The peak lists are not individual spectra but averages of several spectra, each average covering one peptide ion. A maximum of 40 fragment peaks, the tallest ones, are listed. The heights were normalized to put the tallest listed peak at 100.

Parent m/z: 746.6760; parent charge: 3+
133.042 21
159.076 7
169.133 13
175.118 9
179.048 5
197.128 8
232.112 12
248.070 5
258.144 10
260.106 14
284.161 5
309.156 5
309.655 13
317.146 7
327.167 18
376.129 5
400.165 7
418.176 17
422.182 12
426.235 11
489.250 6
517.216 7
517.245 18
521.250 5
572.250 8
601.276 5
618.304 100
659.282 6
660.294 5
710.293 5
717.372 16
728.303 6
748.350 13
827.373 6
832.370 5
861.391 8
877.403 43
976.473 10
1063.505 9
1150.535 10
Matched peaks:
175.12	y1 +R
422.18	y3 +SC[+57.0215]
521.25	y4 +V
618.30	y5 +P
309.66	y5²⁺
717.37	y6 +V
877.40	y7 +C[+57.0215]
976.47	y8 +V
1063.51	y9 +S
1150.54	y10 +S
861.39	y15²⁺
159.08	b2 +SA
258.14	b3 +V
418.18	b4 +C[+57.0215]
517.25	b5 +V
601.28	y5-NH3
400.17	b4-H2O
489.25	a5
169.13	int. VP-CO
197.13	int. VP
232.11	int. VC[+57.0215]-CO
248.07	int. SC[+57.0215]
260.11	int. VC[+57.0215]
284.16	int. PVS
376.13	int. SC[+57.0215]Q
572.25	int. PVSC[+57.0215]Q
659.28	int. PVSC[+57.0215]QS
133.04	immonium C(cam)
660.29	int. PVSC[+57.0215]QS 13C
Top hit: SAVC[+57.0215]VPVSC[+57.0215]QSSVC[+57.0215]VPVSC[+57.0215]R
Confidence: 99%
PTMs: carbamidomethylation on C4, carbamidomethylation on C9, carbamidomethylation on C14 and carbamidomethylation on C19 | Formula: C89H152N28O31S4 | Theoretical neutral mass: 2237.0061 Da | Intensity explained: 82% | Backbone bonds with an ion: 13 of 19 | Protein's organism: Homo sapiens | Order not shown by the fragments: S1-A2, P6-Q10, S18-C19

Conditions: Sample species: Homo sapiens. Fragmentation was carried out by HCD.